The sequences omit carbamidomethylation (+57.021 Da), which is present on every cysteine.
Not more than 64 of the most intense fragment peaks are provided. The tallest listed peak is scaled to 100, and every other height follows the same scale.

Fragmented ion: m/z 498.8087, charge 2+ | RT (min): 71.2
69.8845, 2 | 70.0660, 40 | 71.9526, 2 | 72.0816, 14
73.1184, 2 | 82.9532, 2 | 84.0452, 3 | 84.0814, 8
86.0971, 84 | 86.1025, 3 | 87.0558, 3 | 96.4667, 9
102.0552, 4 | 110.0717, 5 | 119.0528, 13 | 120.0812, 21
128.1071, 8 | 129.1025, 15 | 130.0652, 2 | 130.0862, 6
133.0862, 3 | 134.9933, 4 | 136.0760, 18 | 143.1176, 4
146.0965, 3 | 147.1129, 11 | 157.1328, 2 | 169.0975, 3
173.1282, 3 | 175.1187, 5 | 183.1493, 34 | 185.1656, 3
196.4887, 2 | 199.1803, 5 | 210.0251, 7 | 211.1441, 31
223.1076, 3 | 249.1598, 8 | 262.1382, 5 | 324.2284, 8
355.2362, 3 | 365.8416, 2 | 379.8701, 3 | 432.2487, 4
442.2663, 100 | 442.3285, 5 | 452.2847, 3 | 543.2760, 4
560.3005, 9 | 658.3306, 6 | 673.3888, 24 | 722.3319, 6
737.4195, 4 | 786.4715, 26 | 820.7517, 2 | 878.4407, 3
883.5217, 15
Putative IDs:
1) LPLIQVADK | near certain, 99%
Formula: C46H81N11O13; Calculated mass: 995.6015 Da; Bond coverage: 7 of 8; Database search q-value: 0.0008
Interpreted peaks: 70.0660 = imm(P), 72.0816 = imm(V), 84.0452 = imm(Q-NH3), 84.0814 = imm(K-NH3), 86.0971 = imm(L/I), 129.1025 = y1-H2O, 130.0862 = y1-NH3, 147.1129 = y1, 183.1493 = a2, 211.1441 = b2, 262.1382 = y2, 324.2284 = b3, 355.2362 = int LIQ, 432.2487 = y4, 442.2663 = y8++, 452.2847 = int PLIQ, 543.2760 = y5-NH3, 560.3005 = y5, 673.3888 = y6, 786.4715 = y7, 883.5217 = y8

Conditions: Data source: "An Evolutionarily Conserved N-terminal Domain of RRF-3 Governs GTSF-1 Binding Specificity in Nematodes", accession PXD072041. Organisms in this study: Caenorhabditis briggsae and Pristionchus pacificus. Gravid adult lysate immunoprecipitation; short SDS-PAGE run, in-gel trypsin digestion, StageTip desalting; nano-LC C18 94 min gradient on Q Exactive Plus, top 10 data-dependent acquisition, label-free quantification with MaxQuant. Conditions of this sample: material: whole animals (gravid adults); genotype: wild type; treatment: IgG control (rabbit IgG); time: adult; extract: immunoprecipitation. Protein digestion was performed with trypsin. Measured on Q Exactive Plus (HCD).